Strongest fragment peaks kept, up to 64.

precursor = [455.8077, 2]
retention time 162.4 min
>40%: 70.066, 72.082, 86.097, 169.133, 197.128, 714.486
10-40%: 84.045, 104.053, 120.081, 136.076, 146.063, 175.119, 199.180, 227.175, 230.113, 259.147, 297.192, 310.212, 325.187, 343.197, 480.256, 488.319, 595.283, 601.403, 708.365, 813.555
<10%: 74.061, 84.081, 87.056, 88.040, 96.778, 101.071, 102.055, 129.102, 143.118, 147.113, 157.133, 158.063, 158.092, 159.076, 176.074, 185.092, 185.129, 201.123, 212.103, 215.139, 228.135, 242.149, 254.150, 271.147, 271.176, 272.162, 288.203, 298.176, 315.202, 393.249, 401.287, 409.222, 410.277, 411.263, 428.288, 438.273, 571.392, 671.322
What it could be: {"PVLSLIIR": 0.65, "PLVSLIIR": 0.10}
These differ by one swap of neighbours.
Precursor neutral mass: 909.601 Da
Assigned peaks for the leading candidate: 70.066 [imm(P)], 72.082 [imm(V)], 86.097 [imm(L/I)], 158.092 [y1-17], 169.133 [a2], 175.119 [y1], 197.128 [b2], 199.180 [LI-28 internal], 201.123 [LS internal], 227.175 [LI internal], 271.176 [y2-17], 288.203 [y2], 310.212 [b3], 401.287 [y3], 601.403 [y5], 714.486 [y6], 813.555 [y7]

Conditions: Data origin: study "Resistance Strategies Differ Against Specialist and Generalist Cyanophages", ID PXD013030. The sample: organism: Synechococcus; treatment: cyanophage infection. Proteins were cut into peptides with trypsin. Run on Q Exactive, fragmented with HCD.